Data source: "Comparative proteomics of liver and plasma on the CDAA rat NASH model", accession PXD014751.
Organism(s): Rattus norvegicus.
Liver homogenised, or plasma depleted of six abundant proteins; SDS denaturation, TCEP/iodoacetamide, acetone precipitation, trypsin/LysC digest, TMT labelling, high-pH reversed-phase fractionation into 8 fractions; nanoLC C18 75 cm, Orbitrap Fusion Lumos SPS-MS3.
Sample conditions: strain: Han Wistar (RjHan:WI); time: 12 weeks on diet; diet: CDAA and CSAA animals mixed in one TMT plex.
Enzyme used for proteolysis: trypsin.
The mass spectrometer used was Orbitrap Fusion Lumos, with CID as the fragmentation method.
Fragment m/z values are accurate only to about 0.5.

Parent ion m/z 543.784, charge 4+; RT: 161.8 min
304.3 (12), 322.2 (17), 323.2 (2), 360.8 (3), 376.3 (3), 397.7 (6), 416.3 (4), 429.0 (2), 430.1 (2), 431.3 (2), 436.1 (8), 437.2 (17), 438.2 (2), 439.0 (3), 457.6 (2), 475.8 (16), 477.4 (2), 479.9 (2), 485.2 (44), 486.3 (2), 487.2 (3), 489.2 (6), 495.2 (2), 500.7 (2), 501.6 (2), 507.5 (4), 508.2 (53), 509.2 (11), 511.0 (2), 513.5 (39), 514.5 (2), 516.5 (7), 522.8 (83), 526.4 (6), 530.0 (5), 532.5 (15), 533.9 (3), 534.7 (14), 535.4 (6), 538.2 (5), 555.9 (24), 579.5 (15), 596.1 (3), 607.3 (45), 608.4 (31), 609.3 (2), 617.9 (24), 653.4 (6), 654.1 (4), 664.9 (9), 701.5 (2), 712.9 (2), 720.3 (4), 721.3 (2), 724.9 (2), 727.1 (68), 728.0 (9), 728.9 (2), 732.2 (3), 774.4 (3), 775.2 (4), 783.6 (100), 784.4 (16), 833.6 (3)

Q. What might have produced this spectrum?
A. (+229.16)-MGSLAHGHVADFLVADFR - confident, 99%

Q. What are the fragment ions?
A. y5^2+ at 304.3 | y2 at 322.2 | y3 at 437.2 | y3 iso1 at 438.2 | b12^3+ at 485.2 | y4 at 508.2 | y4 iso1 at 509.2 | b13^3+ at 522.8 | b14^3+ at 555.9 | y5 at 607.3 | b16^3+ at 617.9 | b11^2+ at 653.4 | y12-H2O^2+ at 664.9 | y6 at 720.3 | y6 iso1 at 721.3 | b12^2+ at 727.1 | b13^2+ at 783.6

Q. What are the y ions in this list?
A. y2, y3, y4, y5 and y6.

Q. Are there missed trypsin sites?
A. There are none.

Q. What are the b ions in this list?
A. b11, b12, b13, b14 and b16.

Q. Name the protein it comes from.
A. Ketohexokinase (Khk, Q02974), residues 60 to 77.